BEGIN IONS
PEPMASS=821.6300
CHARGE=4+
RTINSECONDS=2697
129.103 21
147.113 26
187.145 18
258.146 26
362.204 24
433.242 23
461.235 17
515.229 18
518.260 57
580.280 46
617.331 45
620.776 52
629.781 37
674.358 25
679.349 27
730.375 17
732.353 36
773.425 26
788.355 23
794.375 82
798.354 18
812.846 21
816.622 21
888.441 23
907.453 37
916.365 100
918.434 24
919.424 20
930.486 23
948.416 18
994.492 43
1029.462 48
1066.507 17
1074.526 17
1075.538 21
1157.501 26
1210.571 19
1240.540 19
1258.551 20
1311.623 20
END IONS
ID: DRPSESDELQTIQEDSAATSESLDVM[Oxidation]ASQK - 0.90
Mods: oxidation on M26 | Molecular formula: C131H215N37O59S | Share of listed intensity explained: 64% | Bonds covered: 14 of 29 | From protein: Myelin basic protein (MBP, P02686) | Measured neutral mass: 3282.491 Da
Ions assigned:
| m/z | ion |
|---|---|
| 147.11 | y1 +K |
| 362.20 | y3 +SQ |
| 433.24 | y4 +A |
| 580.28 | y5 +M[Oxidation] |
| 679.35 | y6 +V |
| 794.38 | y7 +D |
| 907.45 | y8 +L |
| 994.49 | y9 +S |
| 1210.57 | y11 +SE |
| 1311.62 | y12 +T |
| 916.37 | b8 |
| 1029.46 | b9 +L |
| 515.23 | b9++ |
| 1157.50 | b10 +Q |
| 1258.55 | b11 +T |
| 629.78 | b11++ |
| 129.10 | y1-H2O |
| 258.15 | y2-NH3 |
| 730.38 | y7-CH4SO |
| 930.49 | y9-CH4SO |
| 948.42 | y18-NH3++ |
| 1240.54 | b11-H2O |
| 620.78 | b11-H2O++ |

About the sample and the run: Sample species: Homo sapiens. The protein sample was treated with trypsin for digestion. Spectra were acquired by HCD fragmentation.